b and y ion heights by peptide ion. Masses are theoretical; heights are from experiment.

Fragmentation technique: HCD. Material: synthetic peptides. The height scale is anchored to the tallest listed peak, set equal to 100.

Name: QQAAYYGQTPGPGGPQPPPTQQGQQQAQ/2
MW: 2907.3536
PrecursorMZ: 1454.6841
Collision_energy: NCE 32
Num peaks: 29
147.076 3 y(1)
218.114 6 y(2)
257.124 14 b(2)
328.162 10 b(3)
346.172 4 y(3)
399.199 6 b(4)
474.231 12 y(4)
562.262 9 b(5)
602.289 2 y(5)
659.311 1 y(6)
725.325 4 b(6)
782.347 4 b(7)
787.369 3 y(7)
910.405 11 b(8)
915.428 3 y(8)
1011.453 11 b(9)
1113.528 8 y(10)
1165.527 2 b(11)
1210.581 18 y(11)
1307.634 100 y(12)
1319.601 5 b(13)
1376.623 1 b(14)
1473.676 1 b(15)
1532.745 1 y(14)
1589.767 3 y(15)
1601.734 23 b(16)
1646.788 2 y(16)
1743.841 1 y(17)
1897.915 7 y(19)

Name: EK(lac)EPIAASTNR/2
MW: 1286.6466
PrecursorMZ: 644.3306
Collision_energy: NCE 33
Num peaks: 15
175.119 4 y(1)
289.162 1 y(2)
310.162 1 y(6)²⁺
330.166 16 b(2)
390.210 3 y(3)
415.230 9 y(8)²⁺
459.209 9 b(3)
477.242 12 y(4)
548.279 19 y(5)
619.316 39 y(6)
669.345 1 b(5)
732.400 9 y(7)
740.383 1 b(6)
829.453 100 y(8)
958.495 32 y(9)

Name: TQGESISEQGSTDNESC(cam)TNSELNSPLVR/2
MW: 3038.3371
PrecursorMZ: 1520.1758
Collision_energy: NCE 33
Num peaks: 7
230.114 32 b(2)
484.324 100 y(4)
571.356 88 y(5)
685.399 42 y(6)
798.483 70 y(7)
1229.648 52 y(11)
1389.679 42 y(12)

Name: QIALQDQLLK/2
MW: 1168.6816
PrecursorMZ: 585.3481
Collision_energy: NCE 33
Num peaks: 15
147.113 66 y(1)
242.150 31 b(2)
260.197 34 y(2)
313.187 19 b(3)
372.716 4 y(6)²⁺
373.281 14 y(3)
426.271 6 b(4)
429.258 4 y(7)²⁺
501.340 19 y(4)
616.366 43 y(5)
669.357 15 b(6)
744.425 69 y(6)
857.509 39 y(7)
928.546 100 y(8)
1041.630 5 y(9)